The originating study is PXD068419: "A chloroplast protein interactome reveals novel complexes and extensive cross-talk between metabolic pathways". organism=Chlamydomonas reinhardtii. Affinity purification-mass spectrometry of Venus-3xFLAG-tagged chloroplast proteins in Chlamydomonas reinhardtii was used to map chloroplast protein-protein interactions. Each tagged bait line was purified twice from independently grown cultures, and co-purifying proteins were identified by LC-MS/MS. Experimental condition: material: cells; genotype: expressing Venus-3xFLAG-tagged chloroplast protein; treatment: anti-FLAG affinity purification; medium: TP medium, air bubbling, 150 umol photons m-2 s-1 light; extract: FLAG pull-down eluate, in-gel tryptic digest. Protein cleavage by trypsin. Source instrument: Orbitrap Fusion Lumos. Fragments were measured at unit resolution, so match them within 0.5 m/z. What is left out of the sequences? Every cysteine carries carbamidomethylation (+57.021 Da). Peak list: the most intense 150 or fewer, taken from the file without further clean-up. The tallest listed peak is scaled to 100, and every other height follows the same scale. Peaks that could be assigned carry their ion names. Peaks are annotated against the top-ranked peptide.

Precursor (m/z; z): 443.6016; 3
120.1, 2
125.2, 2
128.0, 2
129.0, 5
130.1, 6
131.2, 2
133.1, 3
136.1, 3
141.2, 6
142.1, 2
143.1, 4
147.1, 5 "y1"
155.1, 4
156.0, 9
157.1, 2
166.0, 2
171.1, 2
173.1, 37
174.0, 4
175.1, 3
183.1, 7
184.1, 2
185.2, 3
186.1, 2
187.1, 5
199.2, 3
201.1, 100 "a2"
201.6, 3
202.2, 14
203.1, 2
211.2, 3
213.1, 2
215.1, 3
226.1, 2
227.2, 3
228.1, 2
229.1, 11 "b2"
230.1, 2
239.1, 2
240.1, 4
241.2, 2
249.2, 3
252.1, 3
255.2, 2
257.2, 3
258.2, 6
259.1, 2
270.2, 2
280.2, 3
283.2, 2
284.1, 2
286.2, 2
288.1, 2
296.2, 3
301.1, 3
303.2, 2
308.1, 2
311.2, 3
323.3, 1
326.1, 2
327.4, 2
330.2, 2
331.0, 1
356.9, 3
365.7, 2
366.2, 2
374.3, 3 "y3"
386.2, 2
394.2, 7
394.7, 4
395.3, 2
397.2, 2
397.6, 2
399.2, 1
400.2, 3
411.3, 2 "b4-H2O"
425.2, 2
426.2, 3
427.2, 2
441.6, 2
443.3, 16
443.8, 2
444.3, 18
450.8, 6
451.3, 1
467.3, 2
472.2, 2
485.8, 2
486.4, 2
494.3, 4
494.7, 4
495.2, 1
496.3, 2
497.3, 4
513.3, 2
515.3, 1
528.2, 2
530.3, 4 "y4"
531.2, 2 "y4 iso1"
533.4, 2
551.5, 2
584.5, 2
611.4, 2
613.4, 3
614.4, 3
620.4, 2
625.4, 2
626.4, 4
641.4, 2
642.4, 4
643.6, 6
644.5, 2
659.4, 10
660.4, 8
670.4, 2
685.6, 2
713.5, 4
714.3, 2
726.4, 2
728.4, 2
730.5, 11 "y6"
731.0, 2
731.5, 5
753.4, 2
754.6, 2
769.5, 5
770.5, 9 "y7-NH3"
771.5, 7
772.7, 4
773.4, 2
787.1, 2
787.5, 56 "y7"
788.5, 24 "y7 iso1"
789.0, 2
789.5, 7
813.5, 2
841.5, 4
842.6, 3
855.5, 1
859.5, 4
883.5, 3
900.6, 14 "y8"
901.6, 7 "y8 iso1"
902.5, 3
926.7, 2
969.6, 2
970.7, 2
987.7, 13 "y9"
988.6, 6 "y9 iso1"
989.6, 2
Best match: DILSLGSLRVQK, probability 0.99
PTMs: none
Molecular formula: C58H105N17O18
Theoretical neutral mass: 1327.7823 Da
Precursor mass error: +0.5 ppm
Share of listed intensity explained: 37%
Protein: Small ribosomal subunit protein uS3c (rps3, Q08365)
Residues: 349-360
Observed mass: 1327.783 Da
Order not fixed by the main ion series: D1-I2, S7-L8, V10-Q11